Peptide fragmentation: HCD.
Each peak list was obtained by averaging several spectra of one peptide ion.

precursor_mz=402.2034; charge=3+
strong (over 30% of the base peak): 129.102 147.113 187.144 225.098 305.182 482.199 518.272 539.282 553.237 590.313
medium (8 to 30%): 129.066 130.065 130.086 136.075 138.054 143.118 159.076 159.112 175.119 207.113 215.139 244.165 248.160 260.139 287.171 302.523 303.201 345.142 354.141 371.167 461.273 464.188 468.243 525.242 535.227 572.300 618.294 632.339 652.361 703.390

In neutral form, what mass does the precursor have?
1203.588 Da; that is (m/z − 1.00728) times 3.

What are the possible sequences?
HSEQAIAYGTK (confidence 99%)

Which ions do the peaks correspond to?
129.102 is y1-H2O, 130.086 is y1-NH3, 136.075 is imm(Y), 147.113 is y1, 159.076 is internal-GT, 225.098 is b2, 248.160 is y2, 287.171 is y3-H2O, 305.182 is y3, 345.142 is internal-SEQ, 354.141 is b3, 464.188 is b4-H2O, 468.243 is y4, 482.199 is b4, 525.242 is a5, 535.227 is b5-H2O, 539.282 is y5, 553.237 is b5, 652.361 is y6

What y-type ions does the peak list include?
y1, y2, y3, y4, y5 and y6.

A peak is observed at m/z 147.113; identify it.
The ion at m/z 147.113 is y1, corresponding to the last residue (K), charge 1+.